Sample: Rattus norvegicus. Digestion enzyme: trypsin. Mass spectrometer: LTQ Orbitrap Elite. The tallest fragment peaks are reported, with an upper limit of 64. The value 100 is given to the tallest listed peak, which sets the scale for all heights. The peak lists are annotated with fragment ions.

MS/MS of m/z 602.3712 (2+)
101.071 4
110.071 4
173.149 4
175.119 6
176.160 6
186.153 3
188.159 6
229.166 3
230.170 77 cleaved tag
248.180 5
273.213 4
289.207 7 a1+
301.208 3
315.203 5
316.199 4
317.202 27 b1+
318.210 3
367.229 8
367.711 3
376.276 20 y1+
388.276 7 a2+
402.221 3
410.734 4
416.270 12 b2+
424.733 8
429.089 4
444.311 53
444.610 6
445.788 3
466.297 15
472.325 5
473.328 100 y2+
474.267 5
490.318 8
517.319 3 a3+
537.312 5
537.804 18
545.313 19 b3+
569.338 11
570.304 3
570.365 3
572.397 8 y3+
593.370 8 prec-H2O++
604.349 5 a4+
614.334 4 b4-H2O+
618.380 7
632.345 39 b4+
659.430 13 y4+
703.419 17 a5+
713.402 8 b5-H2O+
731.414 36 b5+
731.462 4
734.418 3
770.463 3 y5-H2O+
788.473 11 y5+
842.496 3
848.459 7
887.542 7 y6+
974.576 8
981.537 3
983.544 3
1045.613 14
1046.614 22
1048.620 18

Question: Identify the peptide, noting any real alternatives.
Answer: (+229.16)-SVESVPK(+229.16) (99%)

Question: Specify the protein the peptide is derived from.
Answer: Alcohol dehydrogenase class-3 (Adh5, P12711), residues 324 to 330; the same sequence is also encoded elsewhere (other genes: 1).

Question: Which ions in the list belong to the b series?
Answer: b1, b2, b3, b4 and b5.

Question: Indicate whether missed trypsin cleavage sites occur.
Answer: None were missed.